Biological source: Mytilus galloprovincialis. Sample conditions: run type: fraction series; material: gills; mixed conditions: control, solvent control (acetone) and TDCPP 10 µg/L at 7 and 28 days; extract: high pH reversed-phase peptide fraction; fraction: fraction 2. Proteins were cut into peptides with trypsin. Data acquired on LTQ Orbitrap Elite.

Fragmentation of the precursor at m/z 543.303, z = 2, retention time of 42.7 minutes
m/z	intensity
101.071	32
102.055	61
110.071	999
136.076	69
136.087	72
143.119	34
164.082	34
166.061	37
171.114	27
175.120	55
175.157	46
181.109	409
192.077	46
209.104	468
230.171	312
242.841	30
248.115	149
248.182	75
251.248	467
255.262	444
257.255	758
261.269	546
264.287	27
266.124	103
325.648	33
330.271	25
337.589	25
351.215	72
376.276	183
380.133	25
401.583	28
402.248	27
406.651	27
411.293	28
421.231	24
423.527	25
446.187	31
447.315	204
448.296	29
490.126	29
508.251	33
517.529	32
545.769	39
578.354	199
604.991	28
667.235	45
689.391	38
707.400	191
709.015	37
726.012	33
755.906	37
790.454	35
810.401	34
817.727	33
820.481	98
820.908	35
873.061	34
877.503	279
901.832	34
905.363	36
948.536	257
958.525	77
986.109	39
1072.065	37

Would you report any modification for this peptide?
Yes, it bears a TMT 6/10/11-plex tag on K8.

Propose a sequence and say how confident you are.
  HAGIEMAK[+229.1629] (0.99)

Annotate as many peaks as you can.
102.055 is imm(E), 110.071 is imm(H), 143.119 is internal GI-28, 171.114 is internal GI, 181.109 is a2, 209.104 is b2, 230.171 is tag ion, 248.115 is b3-18, 266.124 is b3, 376.276 is y1, 447.315 is y2, 508.251 is b5, 578.354 is y3, 689.391 is y4-18, 707.400 is y4, 820.481 is y5, 877.503 is y6, 948.536 is y7

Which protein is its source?
Uncharacterized protein (MGAL_10B083169, A0A8B6CU91), residues 76 to 83.

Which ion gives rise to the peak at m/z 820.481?
Peak at m/z 820.481, assigned y5: the last 5 residues (IEMAK), charge 1+.